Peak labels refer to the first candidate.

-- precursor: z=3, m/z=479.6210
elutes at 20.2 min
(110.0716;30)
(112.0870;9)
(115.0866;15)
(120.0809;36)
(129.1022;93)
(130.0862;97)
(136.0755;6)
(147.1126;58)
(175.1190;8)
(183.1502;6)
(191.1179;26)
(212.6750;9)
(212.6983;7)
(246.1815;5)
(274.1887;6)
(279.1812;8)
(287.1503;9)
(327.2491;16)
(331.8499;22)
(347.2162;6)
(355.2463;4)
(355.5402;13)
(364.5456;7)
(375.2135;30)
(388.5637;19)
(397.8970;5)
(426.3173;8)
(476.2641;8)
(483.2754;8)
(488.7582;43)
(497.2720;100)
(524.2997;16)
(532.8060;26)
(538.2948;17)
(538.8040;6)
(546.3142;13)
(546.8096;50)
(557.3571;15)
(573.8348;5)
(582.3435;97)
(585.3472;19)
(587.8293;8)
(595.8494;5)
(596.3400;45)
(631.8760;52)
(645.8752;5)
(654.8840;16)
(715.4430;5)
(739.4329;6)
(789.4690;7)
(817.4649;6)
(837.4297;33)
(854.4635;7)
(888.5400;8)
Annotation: y1 +K = 147.11 | y2 +V = 246.18 | y6 = 715.44 | b3 +AFR = 375.21 | b5 +PL = 585.35 | b7 +HD = 837.43 | b8²⁺ +R = 497.27 | b9²⁺ +V = 546.81 | b10²⁺ +V = 596.34 | b11²⁺ +V = 645.88 | y1-H2O = 129.10 | y1-NH3 = 130.09 | b8-NH3²⁺ = 488.76 | b9-NH3²⁺ = 538.29 | b10-NH3²⁺ = 587.83 | a2 = 191.12 | a3 = 347.22 | a5 = 557.36 | int. RVV = 355.25 | imm(H) = 110.07 | imm(R-NH3) = 112.09 | imm(F) = 120.08
Leading candidate: AFRPLHDRVVVK (almost certain, 99%)
Chemical formula: C66H109N21O15; Explained intensity: 62%; Protein match: Co-chaperonin GroES (groES, N0BFQ5); Location: 2-13; Measured neutral mass: 1435.841 Da

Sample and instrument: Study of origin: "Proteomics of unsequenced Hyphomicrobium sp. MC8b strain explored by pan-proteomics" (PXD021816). Species of origin: Hyphomicrobium sp. MC8b. The proteins underwent trypsin digestion. Acquisition was done on Q Exactive HF.